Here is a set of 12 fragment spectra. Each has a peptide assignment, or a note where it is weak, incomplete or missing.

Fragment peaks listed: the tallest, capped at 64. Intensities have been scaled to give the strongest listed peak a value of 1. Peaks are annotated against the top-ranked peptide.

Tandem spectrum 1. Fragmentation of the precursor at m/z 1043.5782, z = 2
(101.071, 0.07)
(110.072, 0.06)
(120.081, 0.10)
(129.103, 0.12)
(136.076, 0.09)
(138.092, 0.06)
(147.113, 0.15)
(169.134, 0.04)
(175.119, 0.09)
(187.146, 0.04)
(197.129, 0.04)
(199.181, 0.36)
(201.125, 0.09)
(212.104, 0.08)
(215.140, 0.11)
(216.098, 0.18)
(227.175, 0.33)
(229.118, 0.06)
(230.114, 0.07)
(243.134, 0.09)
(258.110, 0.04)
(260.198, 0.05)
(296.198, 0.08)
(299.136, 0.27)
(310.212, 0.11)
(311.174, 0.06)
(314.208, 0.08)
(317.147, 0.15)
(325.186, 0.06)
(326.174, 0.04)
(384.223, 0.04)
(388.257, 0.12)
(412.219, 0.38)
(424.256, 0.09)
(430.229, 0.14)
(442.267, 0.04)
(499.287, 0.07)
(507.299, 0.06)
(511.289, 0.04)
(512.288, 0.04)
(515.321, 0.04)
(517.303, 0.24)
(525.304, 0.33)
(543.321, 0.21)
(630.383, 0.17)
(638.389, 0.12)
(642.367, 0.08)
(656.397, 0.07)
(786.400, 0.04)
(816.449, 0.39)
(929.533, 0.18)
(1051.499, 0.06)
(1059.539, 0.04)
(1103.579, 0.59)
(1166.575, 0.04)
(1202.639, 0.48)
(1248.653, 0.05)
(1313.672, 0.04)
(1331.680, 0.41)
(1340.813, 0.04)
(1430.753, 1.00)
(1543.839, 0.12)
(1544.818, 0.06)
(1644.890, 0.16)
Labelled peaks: {"immonium Q": 101.071, "y1-H2O": 129.103, "y1": 147.113, "internal TI-CO": 187.146, "internal TI-H2O": 197.129, "a2": 199.181, "internal LS": 201.125, "internal QT-H2O": 212.104, "internal TI": 215.140, "internal SQ": 216.098, "b2": 227.175, "internal VE": 229.118, "internal QT": 230.114, "internal EI": 243.134, "internal EQ": 258.110, "y2": 260.198, "b3-H2O": 296.198, "internal SQT-H2O": 299.136, "b3": 314.208, "internal SQT": 317.147, "y3": 388.257, "b4-H2O": 424.256, "internal LSQT": 430.229, "b4": 442.267, "y4-H2O": 499.287, "a5": 515.321, "y4": 517.303, "b5-H2O": 525.304, "b5": 543.321, "y5": 630.383, "b6-H2O": 638.389, "b6": 656.397, "y7": 816.449, "y8": 929.533, "y9": 1103.579, "y10": 1202.639, "y11-H2O": 1313.672, "y11": 1331.680, "y12": 1430.753, "y13": 1543.839, "y14": 1644.890}
Matches:
#1 ILSQTIVEVC[+71.0371]LGEIEQIK | fairly confident, 90%
Measured neutral mass: 2085.142 Da

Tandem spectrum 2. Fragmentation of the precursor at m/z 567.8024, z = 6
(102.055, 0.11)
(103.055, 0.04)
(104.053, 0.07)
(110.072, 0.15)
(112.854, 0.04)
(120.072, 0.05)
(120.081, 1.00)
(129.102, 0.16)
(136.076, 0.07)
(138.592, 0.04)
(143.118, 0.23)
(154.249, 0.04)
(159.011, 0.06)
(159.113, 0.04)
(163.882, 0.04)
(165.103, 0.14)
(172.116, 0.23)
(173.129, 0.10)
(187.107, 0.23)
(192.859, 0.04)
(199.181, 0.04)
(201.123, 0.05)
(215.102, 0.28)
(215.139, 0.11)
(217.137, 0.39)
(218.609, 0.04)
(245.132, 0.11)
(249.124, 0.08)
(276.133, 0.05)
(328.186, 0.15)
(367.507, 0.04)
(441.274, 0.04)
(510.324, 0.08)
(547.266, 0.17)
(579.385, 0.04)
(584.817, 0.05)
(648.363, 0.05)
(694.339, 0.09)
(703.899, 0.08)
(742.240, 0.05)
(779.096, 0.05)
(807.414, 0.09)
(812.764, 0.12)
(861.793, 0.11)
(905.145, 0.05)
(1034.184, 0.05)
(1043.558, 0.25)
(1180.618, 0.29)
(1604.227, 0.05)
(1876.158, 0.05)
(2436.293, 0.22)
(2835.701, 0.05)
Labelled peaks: {"immonium E": 102.055, "immonium M": 104.053, "immonium H": 110.072, "immonium F": 120.081, "internal DV-CO": 187.107, "internal DV": 215.102, "a2": 217.137, "b2": 245.132, "internal FT": 249.124, "internal FQ": 276.133, "internal DVL": 328.186, "y12++": 703.899, "y20+++": 779.096, "y21+++": 812.764, "y22+++": 861.793, "y9": 1043.558, "y10": 1180.618, "y21": 2436.293}
Matches:
#1 MIFQGIEFTGERPFKDVLIHGLIRDEQGR | fairly confident, 90%
Calculated monoisotopic mass: 3400.7714 Da | Measured neutral mass: 3400.771 Da | Order not fixed by the main ion series: M1-I2, F3-E7, G10-V17, G21-R29

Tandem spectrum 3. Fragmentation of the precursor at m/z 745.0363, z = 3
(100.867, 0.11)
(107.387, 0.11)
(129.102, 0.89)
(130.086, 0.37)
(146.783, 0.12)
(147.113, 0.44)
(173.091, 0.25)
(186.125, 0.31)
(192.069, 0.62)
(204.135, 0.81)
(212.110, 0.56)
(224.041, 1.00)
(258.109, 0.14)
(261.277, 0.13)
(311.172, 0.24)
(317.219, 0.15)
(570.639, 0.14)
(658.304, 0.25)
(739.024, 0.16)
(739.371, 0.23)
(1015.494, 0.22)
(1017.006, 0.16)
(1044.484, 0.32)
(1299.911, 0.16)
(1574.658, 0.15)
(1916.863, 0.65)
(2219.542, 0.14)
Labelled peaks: {"y1-H2O": 129.102, "y1-NH3": 130.086, "y1": 147.113, "a2": 173.091, "y2-H2O": 186.125, "y2": 204.135, "b3": 258.109, "y3": 317.219, "b12++": 658.304, "parent-H2O+++": 739.024, "parent-NH3+++": 739.371, "b18++": 1015.494, "y18++": 1017.006, "b10": 1044.484, "b17": 1916.863}
Matches:
#1 EAGVSEDTRVRDLTEEELGK | fairly confident, 90%
Calculated monoisotopic mass: 2232.0870 Da | Measured neutral mass: 2232.087 Da | Order not fixed by the main ion series: E1-A2, V4-V10, R11-D12, L13-E17

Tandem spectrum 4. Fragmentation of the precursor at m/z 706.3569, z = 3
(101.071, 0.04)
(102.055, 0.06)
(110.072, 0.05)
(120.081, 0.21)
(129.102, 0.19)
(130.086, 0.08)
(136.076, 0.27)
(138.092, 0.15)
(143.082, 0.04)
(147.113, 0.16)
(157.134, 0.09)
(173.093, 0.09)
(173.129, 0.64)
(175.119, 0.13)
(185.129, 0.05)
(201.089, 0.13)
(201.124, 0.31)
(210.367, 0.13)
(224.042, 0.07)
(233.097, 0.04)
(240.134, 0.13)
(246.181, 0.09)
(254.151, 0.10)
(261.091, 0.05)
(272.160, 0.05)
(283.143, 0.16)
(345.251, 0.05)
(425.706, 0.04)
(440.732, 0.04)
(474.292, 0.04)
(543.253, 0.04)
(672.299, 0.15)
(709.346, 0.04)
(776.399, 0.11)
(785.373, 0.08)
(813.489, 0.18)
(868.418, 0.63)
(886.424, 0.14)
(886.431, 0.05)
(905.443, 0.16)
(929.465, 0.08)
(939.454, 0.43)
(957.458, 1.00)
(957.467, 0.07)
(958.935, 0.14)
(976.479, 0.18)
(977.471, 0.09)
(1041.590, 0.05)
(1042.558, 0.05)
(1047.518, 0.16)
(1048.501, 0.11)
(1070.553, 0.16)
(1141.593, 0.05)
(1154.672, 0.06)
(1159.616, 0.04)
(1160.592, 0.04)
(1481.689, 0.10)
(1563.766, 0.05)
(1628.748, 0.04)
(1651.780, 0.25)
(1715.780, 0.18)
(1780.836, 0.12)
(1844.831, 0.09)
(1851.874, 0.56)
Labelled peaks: {"immonium Q": 101.071, "immonium E": 102.055, "y1-H2O": 129.102, "y1-NH3": 130.086, "y1": 147.113, "y3++": 173.129, "y2": 246.181, "y3": 345.251, "y4": 474.292, "b4": 543.253, "b5": 672.299, "y7": 776.399, "b6": 785.373, "b7-H2O": 868.418, "b7": 886.424, "y8": 905.443, "a8": 929.465, "b8-H2O": 939.454, "b8": 957.467, "y9": 976.479, "b18-NH3++": 977.471, "a9": 1042.558, "y10": 1047.518, "b9": 1070.553, "b10": 1141.593, "y11": 1160.592}
Matches:
#1 RQEEELTAIAAENGMEVVK | confident, 99%
Calculated monoisotopic mass: 2116.0470 Da | Measured neutral mass: 2116.049 Da | Order not fixed by the main ion series: R1-E4, N13-M15

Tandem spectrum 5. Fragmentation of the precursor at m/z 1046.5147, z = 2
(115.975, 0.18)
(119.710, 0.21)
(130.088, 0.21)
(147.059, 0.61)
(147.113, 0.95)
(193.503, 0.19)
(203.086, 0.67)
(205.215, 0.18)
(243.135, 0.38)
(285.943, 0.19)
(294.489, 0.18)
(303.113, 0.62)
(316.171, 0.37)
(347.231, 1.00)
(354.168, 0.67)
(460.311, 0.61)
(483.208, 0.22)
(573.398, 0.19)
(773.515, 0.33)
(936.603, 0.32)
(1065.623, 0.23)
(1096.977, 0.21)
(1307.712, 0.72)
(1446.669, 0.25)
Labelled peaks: {"y1-NH3": 130.088, "y1": 147.113, "internal EI": 243.135, "internal C[+71.0371]Q": 303.113, "y3": 347.231, "b3": 354.168, "y4": 460.311, "b4": 483.208, "y5": 573.398, "y7": 773.515, "y9": 1065.623, "y11": 1307.712}
Matches:
#1 [-17.0265]-QEIEC[+71.0371]QNQEYSLLLSIK | fairly confident, 90%
Measured neutral mass: 2091.015 Da

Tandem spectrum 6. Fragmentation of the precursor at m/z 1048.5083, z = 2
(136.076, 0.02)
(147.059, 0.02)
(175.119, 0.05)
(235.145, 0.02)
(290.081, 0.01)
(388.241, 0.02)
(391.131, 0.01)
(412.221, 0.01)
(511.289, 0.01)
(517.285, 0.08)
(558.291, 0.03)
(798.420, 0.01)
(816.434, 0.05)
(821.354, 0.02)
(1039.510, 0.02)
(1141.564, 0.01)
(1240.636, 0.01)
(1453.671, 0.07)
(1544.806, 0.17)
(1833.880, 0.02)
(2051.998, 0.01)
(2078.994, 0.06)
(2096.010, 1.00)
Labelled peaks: {"immonium Y": 136.076, "y1": 175.119, "a2": 235.145, "y3": 388.241, "internal C[+71.0371]DT": 391.131, "y4": 517.285, "y7-H2O": 798.420, "y7": 816.434, "b7-H2O": 821.354, "parent-H2O++": 1039.510, "y10-NH3": 1141.564, "y11-NH3": 1240.636, "y14": 1544.806, "y16": 1833.880, "parent": 2096.010}
Matches:
#1 YVC[+71.0371]DTSVVLNDALDEGRR | fairly confident, 90%
Measured neutral mass: 2095.002 Da

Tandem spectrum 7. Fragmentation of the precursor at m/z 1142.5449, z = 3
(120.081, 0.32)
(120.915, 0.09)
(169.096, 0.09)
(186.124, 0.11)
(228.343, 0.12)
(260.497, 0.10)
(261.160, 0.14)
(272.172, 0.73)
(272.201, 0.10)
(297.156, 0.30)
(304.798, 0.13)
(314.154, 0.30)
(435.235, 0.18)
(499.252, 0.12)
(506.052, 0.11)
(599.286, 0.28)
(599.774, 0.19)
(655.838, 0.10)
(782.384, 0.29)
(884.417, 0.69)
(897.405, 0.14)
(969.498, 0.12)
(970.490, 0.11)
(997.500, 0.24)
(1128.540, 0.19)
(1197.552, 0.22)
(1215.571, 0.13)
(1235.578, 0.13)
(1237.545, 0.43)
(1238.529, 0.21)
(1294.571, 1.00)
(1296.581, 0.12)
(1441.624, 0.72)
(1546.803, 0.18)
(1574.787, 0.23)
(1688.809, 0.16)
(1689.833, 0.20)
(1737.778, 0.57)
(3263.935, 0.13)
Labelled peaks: {"immonium F": 120.081, "internal PA": 169.096, "internal IF": 261.160, "y2": 272.172, "internal PAQ": 297.156, "y3": 435.235, "b9++": 499.252, "b5": 599.286, "b11-NH3++": 599.774, "y6": 782.384, "b8": 884.417, "y7": 897.405, "b9": 997.500, "b10": 1128.540, "b11-H2O": 1197.552, "b11": 1215.571, "y10": 1237.545, "y11": 1294.571, "y12": 1441.624, "a14": 1546.803, "b14": 1574.787, "b15": 1688.809, "y15": 1737.778}
Matches:
#1 ARQENDAVIMSIFVNPAQFGPNEDFEAYPR | fairly confident, 90%
Calculated monoisotopic mass: 3424.6146 Da | Measured neutral mass: 3424.613 Da | Order not fixed by the main ion series: A1-N5, D6-V8, I12-V14, P16-Q18, P21-E23, F25-A27, P29-R30

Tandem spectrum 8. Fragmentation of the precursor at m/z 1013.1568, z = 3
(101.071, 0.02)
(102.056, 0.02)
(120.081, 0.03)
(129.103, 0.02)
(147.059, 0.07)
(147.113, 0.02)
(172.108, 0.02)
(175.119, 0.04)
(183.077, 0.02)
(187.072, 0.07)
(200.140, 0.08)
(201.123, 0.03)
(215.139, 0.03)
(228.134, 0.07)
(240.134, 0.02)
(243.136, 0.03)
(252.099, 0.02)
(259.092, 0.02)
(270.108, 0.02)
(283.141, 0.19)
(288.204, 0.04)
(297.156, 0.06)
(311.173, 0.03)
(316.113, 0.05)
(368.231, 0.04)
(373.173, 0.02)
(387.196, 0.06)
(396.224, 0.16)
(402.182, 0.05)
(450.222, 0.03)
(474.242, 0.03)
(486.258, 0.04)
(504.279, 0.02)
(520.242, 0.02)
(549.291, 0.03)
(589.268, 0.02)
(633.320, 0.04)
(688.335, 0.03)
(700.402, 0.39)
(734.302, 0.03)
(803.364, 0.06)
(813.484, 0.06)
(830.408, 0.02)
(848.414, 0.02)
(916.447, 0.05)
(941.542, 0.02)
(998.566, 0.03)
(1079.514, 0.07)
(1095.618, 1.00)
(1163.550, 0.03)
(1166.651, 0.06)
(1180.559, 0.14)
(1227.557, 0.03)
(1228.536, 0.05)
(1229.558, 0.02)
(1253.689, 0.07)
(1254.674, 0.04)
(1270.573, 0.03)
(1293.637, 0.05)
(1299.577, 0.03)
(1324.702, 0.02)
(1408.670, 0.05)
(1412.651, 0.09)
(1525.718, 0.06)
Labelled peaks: {"immonium Q": 101.071, "immonium E": 102.056, "immonium F": 120.081, "y1": 175.119, "internal GE": 187.072, "b2": 201.123, "internal EL-CO": 215.139, "b3-H2O": 240.134, "internal EL": 243.136, "internal EE": 259.092, "internal PGQ": 283.141, "y2": 288.204, "internal GEE": 316.113, "internal SGEV": 373.173, "internal PGQI": 396.224, "b5": 486.258, "y4": 504.279, "b6": 633.320, "y6": 700.402, "y7": 813.484, "b9-H2O": 830.408, "b9": 848.414, "y8": 941.542, "y9": 998.566, "y10": 1095.618, "y11": 1166.651, "y12": 1253.689, "b12": 1270.573}
Matches:
#1 LSGEVFGSAC[+71.0371]TFGAGEEASAPGQIPVSELR | fairly confident, 90%
Measured neutral mass: 3036.449 Da

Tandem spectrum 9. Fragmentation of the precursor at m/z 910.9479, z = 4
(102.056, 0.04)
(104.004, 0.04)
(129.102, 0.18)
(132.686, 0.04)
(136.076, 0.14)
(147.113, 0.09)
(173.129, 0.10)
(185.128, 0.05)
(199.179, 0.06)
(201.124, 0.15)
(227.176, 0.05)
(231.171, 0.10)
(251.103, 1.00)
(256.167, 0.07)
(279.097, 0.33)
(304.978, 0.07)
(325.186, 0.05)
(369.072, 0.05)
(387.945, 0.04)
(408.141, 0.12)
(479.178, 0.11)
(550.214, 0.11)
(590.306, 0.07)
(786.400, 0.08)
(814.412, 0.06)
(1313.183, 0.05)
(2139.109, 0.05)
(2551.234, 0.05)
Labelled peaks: {"immonium E": 102.056, "y1-H2O": 129.102, "immonium Y": 136.076, "y1": 147.113, "internal SL-CO": 173.129, "internal AL": 185.128, "internal SL": 201.124, "a2": 251.103, "internal AAL": 256.167, "b2": 279.097, "b3": 408.141, "b4": 479.178, "b5": 550.214}
Matches:
#1 DYEAALASLAALKEPIDAYFDHTM(ox)VIADNESLK | tentative, 60%
Measured neutral mass: 3639.762 Da

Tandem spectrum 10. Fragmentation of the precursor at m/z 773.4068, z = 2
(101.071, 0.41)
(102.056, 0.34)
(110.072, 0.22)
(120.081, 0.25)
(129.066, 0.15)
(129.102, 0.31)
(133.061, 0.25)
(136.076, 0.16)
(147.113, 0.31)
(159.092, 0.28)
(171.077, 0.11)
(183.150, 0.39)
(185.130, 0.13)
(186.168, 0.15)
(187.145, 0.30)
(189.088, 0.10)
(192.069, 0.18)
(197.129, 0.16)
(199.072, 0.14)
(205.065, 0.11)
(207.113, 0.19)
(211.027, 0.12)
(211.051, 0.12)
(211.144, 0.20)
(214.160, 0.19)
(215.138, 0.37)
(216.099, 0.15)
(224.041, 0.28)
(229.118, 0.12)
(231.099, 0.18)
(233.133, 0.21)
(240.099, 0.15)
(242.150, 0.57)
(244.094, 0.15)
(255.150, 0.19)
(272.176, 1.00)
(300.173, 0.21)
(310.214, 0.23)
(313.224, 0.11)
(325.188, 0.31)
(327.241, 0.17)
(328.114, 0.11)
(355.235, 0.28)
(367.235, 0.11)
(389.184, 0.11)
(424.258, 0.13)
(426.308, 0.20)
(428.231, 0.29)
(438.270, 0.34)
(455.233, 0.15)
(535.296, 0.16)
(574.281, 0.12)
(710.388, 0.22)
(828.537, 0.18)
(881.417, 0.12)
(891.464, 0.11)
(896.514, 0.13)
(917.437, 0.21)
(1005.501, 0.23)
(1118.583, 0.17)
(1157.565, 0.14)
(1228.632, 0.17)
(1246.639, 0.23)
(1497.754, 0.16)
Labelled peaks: {"immonium Q": 101.071, "immonium E": 102.056, "y1-H2O": 129.102, "y1": 147.113, "immonium W": 159.092, "a2": 272.176, "b2": 300.173, "internal IQL": 355.235, "internal M(ox)IQ": 389.184, "b3": 428.231, "y4": 535.296, "b7-NH3": 881.417, "y7": 891.464, "y8": 1005.501, "y9": 1118.583, "y10-H2O": 1228.632, "y10": 1246.639}
Matches:
#1 WIQLNNEIM(ox)IQK | confident, 99%
Calculated monoisotopic mass: 1544.8021 Da | Measured neutral mass: 1544.799 Da | Order not fixed by the main ion series: W1-I2, N6-I8, M9-Q11

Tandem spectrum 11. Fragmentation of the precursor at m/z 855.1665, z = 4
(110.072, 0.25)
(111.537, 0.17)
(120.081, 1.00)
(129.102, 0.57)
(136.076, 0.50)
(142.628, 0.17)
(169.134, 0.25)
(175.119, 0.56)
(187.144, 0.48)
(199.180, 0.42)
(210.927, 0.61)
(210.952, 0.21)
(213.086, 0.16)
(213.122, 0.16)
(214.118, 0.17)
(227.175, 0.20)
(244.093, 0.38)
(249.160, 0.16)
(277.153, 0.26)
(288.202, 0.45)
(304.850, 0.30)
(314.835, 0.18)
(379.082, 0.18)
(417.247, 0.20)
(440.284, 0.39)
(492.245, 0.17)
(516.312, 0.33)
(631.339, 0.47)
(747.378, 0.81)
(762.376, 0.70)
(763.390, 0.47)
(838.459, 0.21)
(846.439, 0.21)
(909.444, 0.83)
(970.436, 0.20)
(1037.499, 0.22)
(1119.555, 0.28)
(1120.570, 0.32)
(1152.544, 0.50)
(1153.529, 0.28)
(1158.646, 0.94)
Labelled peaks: {"immonium F": 120.081, "y1": 175.119, "y2": 288.202, "y3": 417.247, "y4": 516.312, "y5": 631.339, "y6": 762.376, "y7": 909.444, "y8": 1037.499, "y9": 1152.544}
Matches:
#1 EETKEEEPQEVDRLPEITIDQFMDVELR | fairly confident, 90%
Calculated monoisotopic mass: 3416.6293 Da | Measured neutral mass: 3416.637 Da | Order not fixed by the main ion series: E1-I19

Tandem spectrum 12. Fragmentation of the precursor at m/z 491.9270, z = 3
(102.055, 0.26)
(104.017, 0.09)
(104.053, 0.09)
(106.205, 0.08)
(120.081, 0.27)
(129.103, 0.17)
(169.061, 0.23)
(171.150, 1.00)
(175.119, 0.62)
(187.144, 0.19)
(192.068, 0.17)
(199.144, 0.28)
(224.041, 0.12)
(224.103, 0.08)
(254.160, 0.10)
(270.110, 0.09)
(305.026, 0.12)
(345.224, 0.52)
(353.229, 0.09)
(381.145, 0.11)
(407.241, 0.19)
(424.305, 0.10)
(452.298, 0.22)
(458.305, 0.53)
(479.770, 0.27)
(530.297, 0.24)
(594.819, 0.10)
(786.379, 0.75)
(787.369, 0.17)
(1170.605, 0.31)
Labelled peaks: {"immonium M": 104.053, "y1": 175.119, "b2": 254.160, "y3": 345.224, "b3": 353.229, "a4": 424.305, "b4": 452.298, "y4": 458.305}
Matches:
#1 RPVVM(ox)DNGMIAVR | leaning, 65%
#2 RPVVMDNGM(ox)IAVR | doubtful, 30%
Measured neutral mass: 1472.759 Da

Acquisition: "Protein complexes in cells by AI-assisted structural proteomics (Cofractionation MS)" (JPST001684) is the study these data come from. Source species: Bacillus subtilis subsp. subtilis str. 168. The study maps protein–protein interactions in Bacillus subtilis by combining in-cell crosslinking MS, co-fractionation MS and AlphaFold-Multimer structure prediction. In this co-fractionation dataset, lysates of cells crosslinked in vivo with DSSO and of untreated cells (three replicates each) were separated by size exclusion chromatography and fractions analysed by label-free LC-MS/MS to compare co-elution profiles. The sample was digested using trypsin. These spectra were measured on Q Exactive.